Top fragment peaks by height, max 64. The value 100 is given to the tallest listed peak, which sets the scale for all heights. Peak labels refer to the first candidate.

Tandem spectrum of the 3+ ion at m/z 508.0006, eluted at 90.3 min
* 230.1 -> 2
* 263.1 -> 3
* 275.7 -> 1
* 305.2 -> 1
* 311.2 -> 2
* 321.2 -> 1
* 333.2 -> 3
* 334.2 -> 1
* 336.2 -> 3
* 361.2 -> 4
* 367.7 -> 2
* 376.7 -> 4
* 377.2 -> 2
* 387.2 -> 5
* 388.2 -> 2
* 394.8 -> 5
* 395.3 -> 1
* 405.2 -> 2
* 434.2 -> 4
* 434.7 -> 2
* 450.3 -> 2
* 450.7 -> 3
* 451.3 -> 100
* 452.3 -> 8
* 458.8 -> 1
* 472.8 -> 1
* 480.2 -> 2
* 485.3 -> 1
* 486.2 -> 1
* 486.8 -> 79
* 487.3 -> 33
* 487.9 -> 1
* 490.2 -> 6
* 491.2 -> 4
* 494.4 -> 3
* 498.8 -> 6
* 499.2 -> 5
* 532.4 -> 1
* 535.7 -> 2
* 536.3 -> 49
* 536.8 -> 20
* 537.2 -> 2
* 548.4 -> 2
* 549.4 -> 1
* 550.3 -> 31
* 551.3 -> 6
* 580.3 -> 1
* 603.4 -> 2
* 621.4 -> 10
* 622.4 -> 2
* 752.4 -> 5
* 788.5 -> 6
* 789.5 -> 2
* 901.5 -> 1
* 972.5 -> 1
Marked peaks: y1 (451.3), y2 (550.3), y3 (621.4), y4²⁺ (367.7), b7²⁺ (486.8), b8²⁺ (536.3), y1-NH3 (434.2), y1 isotope (452.3), y2 isotope (551.3), y3 isotope (622.4)
Ranked matches:
  (tmtpro)-LLADALAVK(tmtpro), secure, 99%
Modifications: a TMTpro tag on the N-terminus and a TMTpro tag on K9
Calculated monoisotopic mass: 1520.9787 Da
Precursor mass error: +0.8 ppm
Matched intensity: 64%
Backbone bonds with an ion: 4 of 8
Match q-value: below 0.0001
Measured neutral mass: 1520.980 Da
Stretches of unproven order: L1-A5

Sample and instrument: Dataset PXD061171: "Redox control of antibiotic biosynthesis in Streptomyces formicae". The sample under study is from Streptomyces formicae. Digestion protease: trypsin. Instrument = Orbitrap Eclipse; fragmentation = CID. Fragment masses are of low resolution, good to about 0.5 m/z.